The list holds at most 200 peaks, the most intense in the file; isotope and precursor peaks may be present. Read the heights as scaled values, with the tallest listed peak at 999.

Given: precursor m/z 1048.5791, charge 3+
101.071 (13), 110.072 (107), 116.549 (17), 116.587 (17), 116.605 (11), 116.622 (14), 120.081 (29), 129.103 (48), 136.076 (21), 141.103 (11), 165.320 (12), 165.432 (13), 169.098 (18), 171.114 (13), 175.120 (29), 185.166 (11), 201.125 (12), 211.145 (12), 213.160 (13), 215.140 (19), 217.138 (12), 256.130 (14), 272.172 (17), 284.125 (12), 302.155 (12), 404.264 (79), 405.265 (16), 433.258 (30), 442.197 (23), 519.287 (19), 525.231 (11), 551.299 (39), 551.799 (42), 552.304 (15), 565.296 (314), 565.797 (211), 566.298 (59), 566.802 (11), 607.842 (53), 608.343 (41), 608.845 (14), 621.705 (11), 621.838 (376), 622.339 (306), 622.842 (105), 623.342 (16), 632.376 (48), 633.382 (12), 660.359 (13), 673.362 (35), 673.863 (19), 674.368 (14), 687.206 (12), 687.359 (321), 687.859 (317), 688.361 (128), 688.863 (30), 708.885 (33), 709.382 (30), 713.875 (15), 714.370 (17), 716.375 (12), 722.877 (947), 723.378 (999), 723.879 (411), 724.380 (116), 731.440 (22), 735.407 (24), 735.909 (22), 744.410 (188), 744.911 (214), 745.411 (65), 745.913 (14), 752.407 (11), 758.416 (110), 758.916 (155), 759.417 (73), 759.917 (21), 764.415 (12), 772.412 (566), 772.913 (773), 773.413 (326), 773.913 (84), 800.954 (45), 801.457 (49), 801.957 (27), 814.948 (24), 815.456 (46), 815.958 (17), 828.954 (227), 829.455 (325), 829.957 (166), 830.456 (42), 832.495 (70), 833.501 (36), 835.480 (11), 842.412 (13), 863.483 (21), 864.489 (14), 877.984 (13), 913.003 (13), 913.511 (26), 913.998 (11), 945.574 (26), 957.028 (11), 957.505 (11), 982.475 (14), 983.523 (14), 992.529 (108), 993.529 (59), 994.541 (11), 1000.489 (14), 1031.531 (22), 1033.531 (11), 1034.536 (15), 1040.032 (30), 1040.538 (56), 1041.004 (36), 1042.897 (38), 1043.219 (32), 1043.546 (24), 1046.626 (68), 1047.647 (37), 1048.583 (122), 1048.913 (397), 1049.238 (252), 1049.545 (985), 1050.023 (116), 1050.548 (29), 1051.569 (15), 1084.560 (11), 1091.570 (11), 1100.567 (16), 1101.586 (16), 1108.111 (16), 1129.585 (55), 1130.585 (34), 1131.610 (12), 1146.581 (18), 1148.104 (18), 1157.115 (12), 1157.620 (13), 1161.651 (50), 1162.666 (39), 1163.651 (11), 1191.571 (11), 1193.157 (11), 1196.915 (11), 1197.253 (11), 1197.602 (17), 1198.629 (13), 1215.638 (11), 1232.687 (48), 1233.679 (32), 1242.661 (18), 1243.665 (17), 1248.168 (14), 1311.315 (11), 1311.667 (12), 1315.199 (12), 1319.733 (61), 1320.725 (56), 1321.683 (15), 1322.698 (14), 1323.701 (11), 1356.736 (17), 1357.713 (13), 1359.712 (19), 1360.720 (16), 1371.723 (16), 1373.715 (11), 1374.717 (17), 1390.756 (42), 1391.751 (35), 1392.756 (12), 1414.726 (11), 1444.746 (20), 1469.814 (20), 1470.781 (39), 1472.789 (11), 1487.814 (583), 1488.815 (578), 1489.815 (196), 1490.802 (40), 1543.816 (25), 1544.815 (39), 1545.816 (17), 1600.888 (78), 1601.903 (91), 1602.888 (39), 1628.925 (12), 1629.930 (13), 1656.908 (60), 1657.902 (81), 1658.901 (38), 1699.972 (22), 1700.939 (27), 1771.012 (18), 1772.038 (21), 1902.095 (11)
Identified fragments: 404.264 -> y3, 519.287 -> y4, 632.376 -> y5, 731.440 -> y6, 832.495 -> y7, 945.574 -> y8, 1046.626 -> y9, 1161.651 -> y10, 1232.687 -> y11, 1319.733 -> y12, 660.359 -> y12++, 1390.756 -> y13, 1487.814 -> y14, 744.410 -> y14++, 1600.888 -> y15, 800.954 -> y15++, 1699.972 -> y16, 1771.012 -> y17, 433.258 -> b3, 764.415 -> b6, 863.483 -> b7, 992.529 -> b8, 1129.585 -> b9, 565.296 -> b9++, 1242.661 -> b10, 621.838 -> b10++, 1373.715 -> b11, 687.359 -> b11++, 1444.746 -> b12, 722.877 -> b12++, 1543.816 -> b13, 772.412 -> b13++, 1656.908 -> b14, 828.954 -> b14++, 913.003 -> b16++, 129.103 -> y1-H2O, 815.456 -> y7-NH3, 607.842 -> y11-H2O++, 1469.814 -> y14-H2O, 1470.781 -> y14-NH3, 735.407 -> y14-H2O++, 713.875 -> b12-H2O++, 714.370 -> b12-NH3++, 983.523 -> b18-NH3++, 1040.538 -> b19-H2O++, 1091.570 -> b20-NH3++, 1148.104 -> b21-NH3++, 1198.629 -> b22-NH3++, 1248.168 -> b23-NH3++, 1101.586 -> a9, 1042.897 -> prec-NH3+++, 141.103 -> internal PA-CO, 169.098 -> internal PA, 171.114 -> internal AV, 185.166 -> internal VL-CO, 201.125 -> internal TV, 211.145 -> internal LP, 213.160 -> internal VL, 215.140 -> internal TI, 256.130 -> internal PAS, 302.155 -> internal MAV, 442.197 -> internal PASAD, 110.072 -> immonium H, 120.081 -> immonium F, 136.076 -> immonium Y, 405.265 -> y3 iso1, 565.797 -> b9++ iso1, 566.298 -> b9++ iso2, 566.802 -> b9++ iso3, 608.343 -> y11-H2O++ iso1, 608.845 -> y11-H2O++ iso2, 622.339 -> b10++ iso1, 622.842 -> b10++ iso2, 623.342 -> b10++ iso3, 633.382 -> y5 iso1, 687.859 -> b11++ iso1, 688.361 -> b11++ iso2, 688.863 -> b11++ iso3, 723.378 -> b12++ iso1, 723.879 -> b12++ iso2, 724.380 -> b12++ iso3, 735.909 -> y14-H2O++ iso1, 744.911 -> y14++ iso1, 745.411 -> y14++ iso2, 745.913 -> y14++ iso3, 772.913 -> b13++ iso1, 773.413 -> b13++ iso2, 773.913 -> b13++ iso3, 801.457 -> y15++ iso1, 801.957 -> y15++ iso2, 829.455 -> b14++ iso1, 829.957 -> b14++ iso2, 830.456 -> b14++ iso3, 833.501 -> y7 iso1, 864.489 -> b7 iso1, 913.511 -> b16++ iso1, 993.529 -> b8 iso1, 994.541 -> b8 iso2, 1130.585 -> b9 iso1, 1243.665 -> b10 iso1, 1320.725 -> y12 iso1, 1374.717 -> b11 iso1, 1391.751 -> y13 iso1, 1392.756 -> y13 iso2, 1488.815 -> y14 iso1, 1489.815 -> y14 iso2, 1544.815 -> b13 iso1, 1545.816 -> b13 iso2, 1601.903 -> y15 iso1, 1657.902 -> b14 iso1, 1658.901 -> b14 iso2
Proposed sequence: LYRPFSVEHLMAVLPASADTITVLDRTK
P(correct): 0.99
Molecular formula: C142H231N37O41S
Mass error: +9.7 ppm
Intensity explained: 76%
Cleavages seen: 21 of 27
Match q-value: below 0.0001
Protein match: Pyruvate:ferredoxin oxidoreductase (poR, Q726T1)
Protein positions: 304-331
Organism: Nitratidesulfovibrio vulgaris
Precursor neutral mass: 3142.715 Da
Order taken from the database: L1-R3, P4-S6, R26-K28

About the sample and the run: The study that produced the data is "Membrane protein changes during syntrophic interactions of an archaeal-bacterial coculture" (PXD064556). Species listed for the study: Nitratidesulfovibrio vulgaris str. Hildenborough and Methanococcus maripaludis S2. Sample details: material: whole cells; medium: CCMA medium, anaerobic, 37 °C; time: stationary phase. Enzyme: trypsin. Spectra were acquired by HCD fragmentation; the instrument was Orbitrap Exploris 480.